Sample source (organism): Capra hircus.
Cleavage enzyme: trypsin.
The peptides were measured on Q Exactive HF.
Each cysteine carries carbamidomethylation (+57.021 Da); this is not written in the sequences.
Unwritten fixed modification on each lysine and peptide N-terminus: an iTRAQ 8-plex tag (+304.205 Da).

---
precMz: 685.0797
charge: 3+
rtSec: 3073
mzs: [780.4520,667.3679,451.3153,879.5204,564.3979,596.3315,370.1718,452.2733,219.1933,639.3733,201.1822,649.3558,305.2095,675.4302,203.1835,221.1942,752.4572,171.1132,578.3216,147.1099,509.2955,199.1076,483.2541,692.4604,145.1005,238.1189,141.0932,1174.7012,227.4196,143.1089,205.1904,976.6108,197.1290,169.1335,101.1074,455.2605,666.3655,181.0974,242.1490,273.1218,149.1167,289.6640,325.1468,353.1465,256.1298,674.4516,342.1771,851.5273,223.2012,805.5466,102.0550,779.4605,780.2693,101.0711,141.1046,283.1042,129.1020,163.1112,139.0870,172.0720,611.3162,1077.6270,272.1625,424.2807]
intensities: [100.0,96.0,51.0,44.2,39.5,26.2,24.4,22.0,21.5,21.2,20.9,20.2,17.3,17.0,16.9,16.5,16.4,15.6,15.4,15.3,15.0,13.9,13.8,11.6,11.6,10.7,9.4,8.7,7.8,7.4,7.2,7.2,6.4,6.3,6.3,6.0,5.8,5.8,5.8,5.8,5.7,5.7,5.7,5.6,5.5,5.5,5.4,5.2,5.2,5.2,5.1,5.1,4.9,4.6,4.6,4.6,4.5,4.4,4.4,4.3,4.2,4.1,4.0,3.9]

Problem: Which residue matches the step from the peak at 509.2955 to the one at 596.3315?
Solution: The difference is 87.0360, which corresponds to serine (S), residue mass 87.0320.

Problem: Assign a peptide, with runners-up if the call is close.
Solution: FGSALVPTGNLQLK
Chance of being right: 0.99

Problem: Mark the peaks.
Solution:
101.0711	immonium Q
169.1335	internal VP-CO
171.1132	internal PT-CO
172.0720	internal GN
181.0974	internal PT-H2O
197.1290	internal VP
199.1076	internal PT
238.1189	internal PTG-H2O
242.1490	internal LQ
256.1298	internal PTG
305.2095	tag ion
370.1718	internal PTGN
424.2807	a1
451.3153	y1
452.2733	b1
483.2541	internal PTGNL
509.2955	b2
564.3979	y2
578.3216	b3-H2O
596.3315	b3
611.3162	internal PTGNLQ
639.3733	a4
649.3558	b4-H2O
667.3679	b4
674.4516	y3-H2O
675.4302	y3-NH3
692.4604	y3
752.4572	a5
780.4520	b5
805.5466	y4
851.5273	a6
879.5204	b6
976.6108	y6
1077.6270	b8
1174.7012	y8